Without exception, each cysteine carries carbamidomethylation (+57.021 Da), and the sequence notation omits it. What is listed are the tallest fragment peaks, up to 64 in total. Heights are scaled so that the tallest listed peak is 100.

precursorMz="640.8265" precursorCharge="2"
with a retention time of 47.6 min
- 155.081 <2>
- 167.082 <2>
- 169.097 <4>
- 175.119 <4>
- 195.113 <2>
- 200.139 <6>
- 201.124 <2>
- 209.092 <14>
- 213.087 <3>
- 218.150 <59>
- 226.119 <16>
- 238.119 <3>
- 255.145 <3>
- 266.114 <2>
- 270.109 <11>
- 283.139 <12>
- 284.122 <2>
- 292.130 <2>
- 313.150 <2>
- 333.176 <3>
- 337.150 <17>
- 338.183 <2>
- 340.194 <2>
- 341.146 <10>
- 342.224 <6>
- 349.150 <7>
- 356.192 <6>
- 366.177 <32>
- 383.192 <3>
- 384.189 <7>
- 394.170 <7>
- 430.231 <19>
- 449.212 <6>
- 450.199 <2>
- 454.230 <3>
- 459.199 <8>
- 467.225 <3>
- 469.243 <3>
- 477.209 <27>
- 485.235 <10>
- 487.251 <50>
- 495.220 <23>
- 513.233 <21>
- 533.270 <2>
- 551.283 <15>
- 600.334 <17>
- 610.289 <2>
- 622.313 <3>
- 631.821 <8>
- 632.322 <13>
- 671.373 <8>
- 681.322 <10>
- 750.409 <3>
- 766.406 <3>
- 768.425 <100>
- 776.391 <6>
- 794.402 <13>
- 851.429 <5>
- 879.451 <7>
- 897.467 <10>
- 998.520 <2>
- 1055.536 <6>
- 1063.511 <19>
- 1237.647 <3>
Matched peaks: 155.08 int(GP), 169.10 int(PA), 200.14 y2-H2O+, 201.12 y2-NH3+, 209.09 b2-NH3+, 213.09 int(PD), 218.15 y2+, 226.12 b2+, 255.15 a3+, 266.11 b3-NH3+, 270.11 int(GPD), 283.14 b3+, 284.12 int(PDA), 333.18 y3+, 341.15 int(GPDA), 356.19 a4+, 366.18 b4-H2O+, 383.19 int(LGPD), 384.19 b4+, 430.23 y4+, 469.24 y5-H2O+, 485.24 a5+, 487.25 y5+, 495.22 b5-H2O+, 513.23 b5+, 551.28 int(PALGPD), 600.33 y6+, 610.29 b6+, 631.82 parent-H2O++, 632.32 parent-NH3++, 671.37 y7+, 681.32 b7+, 750.41 y8-H2O+, 766.41 a8+, 768.43 y8+, 776.39 b8-H2O+, 794.40 b8+, 851.43 b9+, 879.45 y9-H2O+, 897.47 y9+, 998.52 y10+, 1055.54 y11+, 1063.51 b11+
Best match: KN[Ammonia-loss]GTEPALGPDAK
P(correct): 0.75
Alternatives: nothing close
Measured neutral mass: 1279.638 Da

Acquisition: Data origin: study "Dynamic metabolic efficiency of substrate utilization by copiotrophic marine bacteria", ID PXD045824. Species listed for the study: Alteromonas macleodii and Ruegeria pomeroyi DSS-3. Sample details: strain: DSS-3; material: cells; medium: acetate. Protease: trypsin. Instrument | Orbitrap Fusion.